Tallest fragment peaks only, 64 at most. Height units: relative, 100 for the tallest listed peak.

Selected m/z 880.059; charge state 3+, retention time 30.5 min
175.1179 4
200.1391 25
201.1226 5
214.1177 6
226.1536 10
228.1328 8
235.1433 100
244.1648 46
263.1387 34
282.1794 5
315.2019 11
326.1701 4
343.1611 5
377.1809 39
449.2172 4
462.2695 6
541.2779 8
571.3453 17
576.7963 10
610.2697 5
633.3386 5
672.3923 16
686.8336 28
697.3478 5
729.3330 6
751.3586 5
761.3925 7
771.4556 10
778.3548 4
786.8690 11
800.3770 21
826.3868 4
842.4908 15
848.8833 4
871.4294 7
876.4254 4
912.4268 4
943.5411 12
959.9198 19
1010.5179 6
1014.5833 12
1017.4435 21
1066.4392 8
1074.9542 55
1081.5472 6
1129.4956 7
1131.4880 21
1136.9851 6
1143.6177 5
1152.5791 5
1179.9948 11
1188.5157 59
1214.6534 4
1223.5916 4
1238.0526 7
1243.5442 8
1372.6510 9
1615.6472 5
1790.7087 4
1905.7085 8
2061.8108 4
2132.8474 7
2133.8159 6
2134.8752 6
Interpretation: YVNIDDC(cam)WAEPQRDDQGNFAPK (confident)
Modified residues: carbamidomethylation on C7
Measured neutral mass: 2637.155 Da
Residues whose order the peaks leave open: C7-W8, P11-D14, G17-N18, P21-K22
Peaks accounted for: {"int NI-CO": 200.1391, "int VN": 214.1177, "y2-H2O": 226.1536, "int NI": 228.1328, "a2": 235.1433, "y2": 244.1648, "b2": 263.1387, "y3": 315.2019, "int NID": 343.1611, "b3": 377.1809, "y4": 462.2695, "y6": 633.3386, "y12^2": 686.8336, "y13^2": 751.3586, "y7": 761.3925, "y14-NH3^2": 778.3548, "y14^2": 786.8690, "y8": 876.4254, "y16^2": 959.9198, "y17^2": 1017.4435, "b8": 1066.4392, "y18^2": 1074.9542, "y19^2": 1131.4880, "y20-NH3^2": 1179.9948, "y20^2": 1188.5157, "y21^2": 1238.0526, "y12": 1372.6510}

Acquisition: Species of origin: Nicotiana benthamiana. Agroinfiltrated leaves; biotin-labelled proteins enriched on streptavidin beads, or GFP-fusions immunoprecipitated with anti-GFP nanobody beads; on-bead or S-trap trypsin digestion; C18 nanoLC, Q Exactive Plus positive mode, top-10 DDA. Conditions of this sample: material: leaf. The protease used was trypsin. MS2 fragmentation method: HCD.